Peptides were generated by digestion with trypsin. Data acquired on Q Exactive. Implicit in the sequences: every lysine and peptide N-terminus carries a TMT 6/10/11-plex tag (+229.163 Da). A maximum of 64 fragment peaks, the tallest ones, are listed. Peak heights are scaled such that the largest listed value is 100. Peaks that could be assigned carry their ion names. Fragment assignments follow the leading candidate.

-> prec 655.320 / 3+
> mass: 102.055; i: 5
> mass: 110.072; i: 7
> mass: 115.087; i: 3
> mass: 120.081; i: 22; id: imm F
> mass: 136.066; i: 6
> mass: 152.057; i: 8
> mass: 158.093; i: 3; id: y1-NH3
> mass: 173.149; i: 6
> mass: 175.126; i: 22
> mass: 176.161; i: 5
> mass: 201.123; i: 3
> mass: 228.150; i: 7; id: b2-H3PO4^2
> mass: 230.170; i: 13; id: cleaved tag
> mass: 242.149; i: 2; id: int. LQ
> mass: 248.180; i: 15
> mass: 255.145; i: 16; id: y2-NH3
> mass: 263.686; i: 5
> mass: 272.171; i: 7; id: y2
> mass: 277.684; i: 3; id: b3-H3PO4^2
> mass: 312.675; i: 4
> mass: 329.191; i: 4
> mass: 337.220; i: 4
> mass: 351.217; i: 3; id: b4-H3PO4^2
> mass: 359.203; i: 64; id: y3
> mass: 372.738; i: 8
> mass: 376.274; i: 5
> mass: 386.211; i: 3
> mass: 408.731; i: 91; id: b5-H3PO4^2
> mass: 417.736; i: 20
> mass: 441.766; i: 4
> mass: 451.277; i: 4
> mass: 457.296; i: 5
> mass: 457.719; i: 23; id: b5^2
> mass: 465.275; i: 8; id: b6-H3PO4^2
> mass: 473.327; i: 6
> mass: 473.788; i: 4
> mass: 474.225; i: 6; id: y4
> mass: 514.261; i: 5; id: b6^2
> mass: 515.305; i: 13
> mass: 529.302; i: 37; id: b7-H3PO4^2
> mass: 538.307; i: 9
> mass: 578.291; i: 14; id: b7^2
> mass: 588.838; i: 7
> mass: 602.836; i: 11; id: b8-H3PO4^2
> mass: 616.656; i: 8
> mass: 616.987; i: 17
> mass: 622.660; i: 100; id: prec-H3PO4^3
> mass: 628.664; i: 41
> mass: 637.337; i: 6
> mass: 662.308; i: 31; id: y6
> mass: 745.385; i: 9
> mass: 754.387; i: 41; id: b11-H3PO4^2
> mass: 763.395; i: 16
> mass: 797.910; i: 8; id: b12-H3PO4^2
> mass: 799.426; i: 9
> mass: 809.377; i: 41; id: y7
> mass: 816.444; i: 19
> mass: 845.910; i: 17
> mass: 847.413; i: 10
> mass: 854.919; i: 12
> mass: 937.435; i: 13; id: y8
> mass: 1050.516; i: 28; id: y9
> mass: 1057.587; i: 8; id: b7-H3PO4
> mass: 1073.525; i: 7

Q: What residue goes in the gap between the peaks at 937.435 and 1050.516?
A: Subtraction gives 113.081, which matches the residue mass of leucine or isoleucine (L/I) (113.084).

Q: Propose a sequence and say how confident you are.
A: S(ph)RVFDLQFSTDSPR [0.99]

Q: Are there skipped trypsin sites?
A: Yes, 1: after R2.

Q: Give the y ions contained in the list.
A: y2, y3, y4, y6, y7, y8 and y9.